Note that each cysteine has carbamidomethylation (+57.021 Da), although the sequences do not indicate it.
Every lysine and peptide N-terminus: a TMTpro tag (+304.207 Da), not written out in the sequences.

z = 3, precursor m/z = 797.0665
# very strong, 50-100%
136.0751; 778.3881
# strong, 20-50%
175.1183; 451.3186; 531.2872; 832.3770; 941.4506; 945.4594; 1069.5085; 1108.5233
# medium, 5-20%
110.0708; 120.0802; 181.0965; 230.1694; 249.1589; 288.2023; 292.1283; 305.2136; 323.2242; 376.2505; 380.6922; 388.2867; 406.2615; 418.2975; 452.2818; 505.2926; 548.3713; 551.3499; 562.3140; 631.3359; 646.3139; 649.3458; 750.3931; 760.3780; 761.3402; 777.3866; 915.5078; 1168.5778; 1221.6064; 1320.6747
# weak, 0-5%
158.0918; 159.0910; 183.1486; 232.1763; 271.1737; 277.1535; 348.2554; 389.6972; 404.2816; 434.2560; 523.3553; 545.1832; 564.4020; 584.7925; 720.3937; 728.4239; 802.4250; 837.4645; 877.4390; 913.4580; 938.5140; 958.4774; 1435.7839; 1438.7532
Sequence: AEGSEYQVLYIADDNEIR (prob. 99%)
Modifications: only the fixed ones
Elemental formula: C98[13C]7H162N24[15N]2O37
Monoisotopic mass: 2388.1770 Da
Share of listed intensity explained: 71%
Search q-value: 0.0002
Protein: Prolow-density lipoprotein receptor-related protein 1 (Lrp1, Q91ZX7)
Residues whose order the peaks leave open: N15-E16
Ions assigned: 175.1183 y1; 288.2023 y2; 531.2872 y4; 646.3139 y5; 761.3402 y6; 832.3770 y7; 945.4594 y8; 1108.5233 y9; 1221.6064 y10; 1320.6747 y11; 376.2505 b1; 505.2926 b2; 562.3140 b3; 649.3458 b4; 778.3881 b5; 941.4506 b6; 1069.5085 b7; 1168.5778 b8; 158.0918 y1-NH3; 271.1737 y2-NH3; 631.3359 b4-H2O; 760.3780 b5-H2O; 348.2554 a1; 750.3931 a5; 913.4580 a6; 249.1589 LY-CO internal; 277.1535 LY internal; 292.1283 YQ internal; 136.0751 imm. Y; 305.2136 tag ion

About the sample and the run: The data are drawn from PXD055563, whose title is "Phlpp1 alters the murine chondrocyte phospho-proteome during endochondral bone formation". Origin (species): Mus musculus. Sample details: material: chondrocytes; extract: total protein (unenriched); fraction: 01. Protein cleavage by trypsin. Instrument: Orbitrap Fusion Lumos.